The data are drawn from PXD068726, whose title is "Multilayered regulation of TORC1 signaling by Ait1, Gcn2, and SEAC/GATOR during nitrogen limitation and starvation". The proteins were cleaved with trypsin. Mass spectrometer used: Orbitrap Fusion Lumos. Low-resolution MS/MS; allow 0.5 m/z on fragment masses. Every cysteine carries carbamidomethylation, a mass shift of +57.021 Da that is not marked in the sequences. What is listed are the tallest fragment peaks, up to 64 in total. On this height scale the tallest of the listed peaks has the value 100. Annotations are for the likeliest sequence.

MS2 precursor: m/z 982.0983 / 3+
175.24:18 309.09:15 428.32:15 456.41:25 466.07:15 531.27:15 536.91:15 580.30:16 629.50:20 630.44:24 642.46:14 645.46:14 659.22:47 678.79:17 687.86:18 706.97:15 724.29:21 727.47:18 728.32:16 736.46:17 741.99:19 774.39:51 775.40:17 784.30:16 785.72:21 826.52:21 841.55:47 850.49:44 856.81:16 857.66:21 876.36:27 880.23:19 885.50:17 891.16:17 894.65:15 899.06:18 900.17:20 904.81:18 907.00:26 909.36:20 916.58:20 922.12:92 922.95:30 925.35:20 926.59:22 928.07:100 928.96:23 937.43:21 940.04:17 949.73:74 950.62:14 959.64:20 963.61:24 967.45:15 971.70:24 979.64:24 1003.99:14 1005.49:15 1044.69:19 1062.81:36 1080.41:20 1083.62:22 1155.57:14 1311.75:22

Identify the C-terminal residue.
Arginine, R.

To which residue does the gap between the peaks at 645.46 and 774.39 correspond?
Observed 128.93, residue mass 129.04, matched to glutamate (E).

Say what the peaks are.
949.73 [p-H3PO4+++] | 774.39 [y7] | 841.55 [b13++] | 659.22 [b5] | 850.49 [b14-H3PO4++] | 907.00 [b15-H3PO4++] | 963.61 [b16-H3PO4++] | 785.72 [b12++] | 175.24 [y1] | 775.40 [y7 isotope] | 736.46 [b12-H3PO4++] | 678.79 [b11-H3PO4++] | 531.27 [y5] | 645.46 [y6]

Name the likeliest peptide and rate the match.
EREEDDRLS[+79.9663]EDDLDLLM[+15.9949]ENAGVER [0.99]

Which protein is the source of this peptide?
Transcription elongation factor SPT6 (SPT6, P23615), residues 86 to 109.